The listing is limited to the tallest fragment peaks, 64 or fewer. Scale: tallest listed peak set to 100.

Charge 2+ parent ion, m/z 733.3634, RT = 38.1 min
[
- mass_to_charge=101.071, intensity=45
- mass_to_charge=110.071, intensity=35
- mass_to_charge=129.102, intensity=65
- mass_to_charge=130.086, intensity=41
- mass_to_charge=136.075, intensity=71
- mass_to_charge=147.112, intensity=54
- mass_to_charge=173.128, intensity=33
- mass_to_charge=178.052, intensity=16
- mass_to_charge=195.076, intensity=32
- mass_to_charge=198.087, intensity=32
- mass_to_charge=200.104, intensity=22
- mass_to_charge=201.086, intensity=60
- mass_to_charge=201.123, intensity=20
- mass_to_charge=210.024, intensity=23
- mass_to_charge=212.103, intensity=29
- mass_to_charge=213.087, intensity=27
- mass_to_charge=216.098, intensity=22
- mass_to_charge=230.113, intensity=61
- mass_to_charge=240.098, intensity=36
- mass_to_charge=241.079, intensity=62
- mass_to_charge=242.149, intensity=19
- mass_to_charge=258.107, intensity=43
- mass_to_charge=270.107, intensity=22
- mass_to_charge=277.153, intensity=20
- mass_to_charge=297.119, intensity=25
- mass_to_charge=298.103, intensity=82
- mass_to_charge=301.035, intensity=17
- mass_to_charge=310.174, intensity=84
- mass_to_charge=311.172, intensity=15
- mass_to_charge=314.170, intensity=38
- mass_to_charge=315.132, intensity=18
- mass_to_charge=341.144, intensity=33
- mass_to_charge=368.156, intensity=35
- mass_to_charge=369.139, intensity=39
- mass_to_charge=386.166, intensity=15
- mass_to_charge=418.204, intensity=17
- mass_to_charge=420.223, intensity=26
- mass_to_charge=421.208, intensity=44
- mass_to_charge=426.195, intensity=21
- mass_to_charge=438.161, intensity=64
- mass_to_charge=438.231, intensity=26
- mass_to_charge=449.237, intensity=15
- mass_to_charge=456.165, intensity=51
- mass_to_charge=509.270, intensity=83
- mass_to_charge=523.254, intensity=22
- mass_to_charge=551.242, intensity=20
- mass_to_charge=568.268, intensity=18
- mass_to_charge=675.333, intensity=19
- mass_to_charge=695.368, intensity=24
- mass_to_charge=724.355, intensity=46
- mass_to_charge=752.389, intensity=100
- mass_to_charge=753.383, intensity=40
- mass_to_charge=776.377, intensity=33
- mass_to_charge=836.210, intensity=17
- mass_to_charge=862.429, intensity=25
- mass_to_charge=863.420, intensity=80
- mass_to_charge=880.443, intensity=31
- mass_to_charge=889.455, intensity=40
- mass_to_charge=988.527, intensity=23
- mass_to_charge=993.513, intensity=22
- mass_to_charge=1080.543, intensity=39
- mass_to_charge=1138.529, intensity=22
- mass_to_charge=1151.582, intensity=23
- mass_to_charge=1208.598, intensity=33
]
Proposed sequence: QEGASLQGSVAQYK [99%]
Formula: C62H100N18O23; Precursor mass error: -5.9 ppm; Intensity explained: 63%; Bonds covered: 10 of 13; Source protein: Uncharacterized protein (NITMOv2_2039, A0A0K2GBX7); Residues: 117-130; Measured neutral mass: 1464.712 Da; Order taken from the database: Q1-E2, S5-L6, S9-V10
What each peak is:
m/z 752.389: y7
m/z 310.174: y2
m/z 509.270: y4
m/z 298.103: b3-NH3
m/z 863.420: y8-NH3
m/z 136.075: imm Y
m/z 129.102: y1-H2O
m/z 241.079: b2-NH3
m/z 230.113: a2
m/z 147.112: y1
m/z 456.165: b5-NH3
m/z 724.355: precursor-H2O 2+
m/z 101.071: a1
m/z 421.208: y3-NH3
m/z 258.107: b2
m/z 130.086: y1-NH3
m/z 369.139: b4-NH3
m/z 240.098: b2-H2O
m/z 368.156: b4-H2O
m/z 173.128: int SL-CO
m/z 198.087: int GAS-H2O
m/z 880.443: y8
m/z 438.231: y3
m/z 420.223: y3-H2O
m/z 297.119: b3-H2O
m/z 695.368: y6
m/z 216.098: int GAS
m/z 200.104: int AQ
m/z 201.123: int SL
m/z 242.149: int LQ
m/z 568.268: b6-H2O
m/z 315.132: b3
m/z 386.166: b4

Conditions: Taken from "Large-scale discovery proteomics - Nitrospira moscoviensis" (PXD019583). Species sampled: Nitrospira moscoviensis. Sample conditions: run type: fraction series; strain: M-1; genome: NZ_CP011801.1; material: cells; medium: NOB mineral salts medium with nitrite; setting: membrane bioreactor, steady state; extract: soluble protein fraction, high pH reversed-phase fractionated; fraction: high pH fraction 3. Enzyme used for proteolysis: trypsin. MS instrument: Q Exactive.